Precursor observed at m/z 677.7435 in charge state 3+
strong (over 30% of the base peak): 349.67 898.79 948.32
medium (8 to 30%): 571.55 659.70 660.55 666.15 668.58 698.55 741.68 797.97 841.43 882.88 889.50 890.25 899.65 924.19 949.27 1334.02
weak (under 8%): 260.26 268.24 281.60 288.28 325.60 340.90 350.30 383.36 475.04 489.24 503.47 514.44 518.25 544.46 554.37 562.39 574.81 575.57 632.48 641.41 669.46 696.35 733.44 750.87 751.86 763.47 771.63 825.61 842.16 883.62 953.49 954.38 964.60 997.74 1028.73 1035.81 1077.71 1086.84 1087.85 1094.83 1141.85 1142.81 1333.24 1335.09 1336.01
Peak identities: 562.39: y4+; 698.55: y5+ +K[+8.0142]; 349.67: y5++; 741.68: y12++; 797.97: y13++ +L; 898.79: y15++ +NS; 948.32: y16++ +V; 350.30: b3+ +K[+8.0142]VN; 1334.02: b12+; 924.19: b16++; 889.50: y15-H2O++; 841.43: y14++ or b15++; 1335.09: b12+ 13C
Best match: K[+8.0142]VNSLEIVTLLDK[+8.0142]PNR[+10.0083]R[+10.0083] (0.99)
Molecular formula: C63[13C]24H155N15[15N]12O26 | Precursor error: +0.0 ppm | Matched intensity: 51% | Bonds covered: 8 of 16 | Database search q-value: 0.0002 | Precursor neutral mass: 2030.209 Da

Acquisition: Organism(s): Staphylococcus aureus subsp. aureus str. Newman. The sample: strain: Newman; material: cells; medium: chemically defined medium without methionine; treatment: methionine addition after methionine deprivation; dose: 10 mM methionine. The peptides come from proteins digested with trypsin. Fragment tolerance: 0.5 m/z.